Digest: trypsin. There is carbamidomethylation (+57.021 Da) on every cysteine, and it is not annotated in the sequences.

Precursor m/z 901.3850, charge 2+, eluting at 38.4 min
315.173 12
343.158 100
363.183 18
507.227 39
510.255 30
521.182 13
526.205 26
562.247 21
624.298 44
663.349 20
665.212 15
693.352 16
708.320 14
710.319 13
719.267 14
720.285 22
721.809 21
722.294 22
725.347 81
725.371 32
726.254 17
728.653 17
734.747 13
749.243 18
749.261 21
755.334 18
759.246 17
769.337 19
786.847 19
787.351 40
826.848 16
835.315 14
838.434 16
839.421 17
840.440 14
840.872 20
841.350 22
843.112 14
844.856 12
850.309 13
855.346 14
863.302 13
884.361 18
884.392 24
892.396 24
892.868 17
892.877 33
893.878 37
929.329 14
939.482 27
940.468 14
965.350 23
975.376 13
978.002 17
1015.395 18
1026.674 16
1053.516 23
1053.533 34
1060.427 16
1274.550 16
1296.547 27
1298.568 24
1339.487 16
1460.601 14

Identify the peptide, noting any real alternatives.
NDLYY(+79.97)NTITNFSEK (confidence 98%)

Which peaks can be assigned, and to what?
363.18 y3
510.26 y4
624.30 y5
725.35 y6
838.43 y7
939.48 y8
1053.52 y9
1296.55 y10
786.85 y12++
343.16 b3
749.26 b5
863.30 b6
708.32 y6-NH3
721.81 y11-NH3++
892.40 parent-H2O++
892.88 parent-NH3++

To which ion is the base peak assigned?
For m/z 343.158, the assignment is b3: the first 3 residues (NDL), charge 1+.

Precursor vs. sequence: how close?
Calc. m/z 901.3877, error -2.9 ppm.

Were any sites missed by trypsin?
Missed sites: 0.

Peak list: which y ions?
y3, y4, y5, y6, y7, y8, y9, y10 and y12.